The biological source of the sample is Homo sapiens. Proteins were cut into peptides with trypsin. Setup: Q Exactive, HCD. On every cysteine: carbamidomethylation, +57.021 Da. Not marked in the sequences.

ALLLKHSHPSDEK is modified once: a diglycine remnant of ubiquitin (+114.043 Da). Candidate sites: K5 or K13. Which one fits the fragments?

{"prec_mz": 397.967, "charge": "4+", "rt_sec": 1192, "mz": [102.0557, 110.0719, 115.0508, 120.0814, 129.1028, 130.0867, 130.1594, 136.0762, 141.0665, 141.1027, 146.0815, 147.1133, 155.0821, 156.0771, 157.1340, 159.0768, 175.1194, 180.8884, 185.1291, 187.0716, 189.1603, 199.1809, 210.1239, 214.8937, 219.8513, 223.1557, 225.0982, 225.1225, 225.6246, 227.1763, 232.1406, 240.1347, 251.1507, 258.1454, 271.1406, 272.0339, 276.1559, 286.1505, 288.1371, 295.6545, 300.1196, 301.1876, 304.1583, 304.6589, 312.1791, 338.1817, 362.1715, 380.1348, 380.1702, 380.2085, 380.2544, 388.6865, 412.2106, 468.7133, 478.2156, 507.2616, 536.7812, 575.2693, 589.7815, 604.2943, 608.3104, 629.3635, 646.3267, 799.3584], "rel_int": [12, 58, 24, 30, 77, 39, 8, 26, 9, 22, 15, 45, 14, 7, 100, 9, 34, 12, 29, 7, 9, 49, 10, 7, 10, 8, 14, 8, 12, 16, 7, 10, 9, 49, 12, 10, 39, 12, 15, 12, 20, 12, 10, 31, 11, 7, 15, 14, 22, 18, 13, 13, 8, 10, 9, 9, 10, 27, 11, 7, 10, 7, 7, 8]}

ion(s): y1 at 147.1133, y2 at 276.1559 and y5 at 575.2693 | fits: K5 | does not fit: K13. The position is K5, as in ALLLK[GG]HSHPSDEK.

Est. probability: 99%
Explained peaks:
- 102.0557: Imm-E
- 110.0719: Imm-H
- 129.1028: y1-H2O
- 130.0867: y1-NH3
- 147.1133: y1
- 157.1340: a2
- 185.1291: b2
- 258.1454: y2-H2O
- 276.1559: y2
- 288.1371: y5 2+
- 300.1196: internal PSD
- 380.2085: y12 4+
- 468.7133: y8 2+
- 478.2156: y4
- 575.2693: y5
- 589.7815: y9 2+
- 604.2943: internal K[GG]HSH
- 646.3267: y10 2+
- 799.3584: y7